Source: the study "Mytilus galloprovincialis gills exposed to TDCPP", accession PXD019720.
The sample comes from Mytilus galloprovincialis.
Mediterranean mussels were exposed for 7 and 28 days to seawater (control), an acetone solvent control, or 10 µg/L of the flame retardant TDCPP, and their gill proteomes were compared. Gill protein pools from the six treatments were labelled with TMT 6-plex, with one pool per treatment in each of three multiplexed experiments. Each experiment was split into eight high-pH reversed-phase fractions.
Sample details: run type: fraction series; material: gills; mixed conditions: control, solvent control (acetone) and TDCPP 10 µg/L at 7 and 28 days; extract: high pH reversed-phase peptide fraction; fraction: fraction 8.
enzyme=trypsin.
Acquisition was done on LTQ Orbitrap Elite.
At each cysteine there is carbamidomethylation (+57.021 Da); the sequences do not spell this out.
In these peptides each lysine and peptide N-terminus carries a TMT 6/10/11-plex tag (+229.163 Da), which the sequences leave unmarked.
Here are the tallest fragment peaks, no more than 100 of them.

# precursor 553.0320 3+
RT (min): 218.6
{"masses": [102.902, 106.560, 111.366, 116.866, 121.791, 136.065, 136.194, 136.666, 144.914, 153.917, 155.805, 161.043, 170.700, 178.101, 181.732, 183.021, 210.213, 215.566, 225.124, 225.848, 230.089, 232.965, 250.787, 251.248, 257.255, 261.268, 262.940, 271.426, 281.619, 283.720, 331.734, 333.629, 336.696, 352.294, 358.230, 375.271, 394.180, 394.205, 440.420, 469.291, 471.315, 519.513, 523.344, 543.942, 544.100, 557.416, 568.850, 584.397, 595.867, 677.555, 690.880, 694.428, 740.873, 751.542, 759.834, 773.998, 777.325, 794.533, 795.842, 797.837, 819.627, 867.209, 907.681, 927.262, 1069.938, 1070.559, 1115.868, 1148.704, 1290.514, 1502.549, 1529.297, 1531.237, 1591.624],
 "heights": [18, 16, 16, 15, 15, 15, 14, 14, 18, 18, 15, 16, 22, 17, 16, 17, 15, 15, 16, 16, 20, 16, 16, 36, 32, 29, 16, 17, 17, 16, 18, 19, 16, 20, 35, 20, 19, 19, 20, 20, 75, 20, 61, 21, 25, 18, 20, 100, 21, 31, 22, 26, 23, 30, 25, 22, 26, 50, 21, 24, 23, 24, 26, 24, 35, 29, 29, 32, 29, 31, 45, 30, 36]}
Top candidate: QILPILNIFK (very high)
PTMs: only the fixed ones
Precursor error: -0.1 ppm
Cleavages seen: 5 of 9
Observed mass: 1656.074 Da
Residues whose order the peaks leave open: P4-I5, L6-I8, F9-K10
Annotation: 584.40 b_3+, 471.32 b_2+, 523.34 y_2+, 794.53 b_5+, 358.23 b_1+